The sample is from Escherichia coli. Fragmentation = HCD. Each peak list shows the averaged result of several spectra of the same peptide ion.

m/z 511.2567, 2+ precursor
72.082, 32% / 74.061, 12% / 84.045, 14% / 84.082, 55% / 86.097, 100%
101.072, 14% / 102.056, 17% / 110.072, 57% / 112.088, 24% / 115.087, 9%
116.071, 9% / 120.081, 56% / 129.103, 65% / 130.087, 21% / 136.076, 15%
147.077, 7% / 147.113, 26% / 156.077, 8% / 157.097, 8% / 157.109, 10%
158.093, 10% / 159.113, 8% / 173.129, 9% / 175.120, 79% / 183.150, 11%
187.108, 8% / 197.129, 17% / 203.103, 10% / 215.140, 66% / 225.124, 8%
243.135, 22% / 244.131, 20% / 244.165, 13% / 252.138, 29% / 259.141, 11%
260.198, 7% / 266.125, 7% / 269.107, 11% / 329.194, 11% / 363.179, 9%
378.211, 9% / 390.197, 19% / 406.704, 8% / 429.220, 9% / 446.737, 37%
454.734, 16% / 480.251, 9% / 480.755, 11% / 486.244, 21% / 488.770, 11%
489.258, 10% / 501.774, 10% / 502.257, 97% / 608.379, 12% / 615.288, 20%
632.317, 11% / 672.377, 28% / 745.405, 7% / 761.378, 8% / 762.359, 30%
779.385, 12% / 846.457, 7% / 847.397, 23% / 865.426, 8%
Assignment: ELFEGRDR
Probability: 99%
PTMs: none
Calculated monoisotopic mass: 1020.4989 Da
Source protein: Catalase-peroxidase (katG, P13029)
Protein positions: 661-668
Matched peaks:
86.097,imm(L/I)
502.257,precursor-H2O++
175.120,y1
215.140,a2
120.081,imm(F)
446.737,y7++
762.359,y6-NH3
252.138,y4++
112.088,imm(R-NH3)
847.397,b7
243.135,b2
486.244,y4-NH3
615.288,y5-NH3
390.197,b3
102.056,a1
84.045,imm(E-H2O)
779.385,y6
632.317,y5
158.093,y1-NH3
157.109,y1-H2O
429.220,y3-NH3
761.378,y6-H2O
225.124,b2-H2O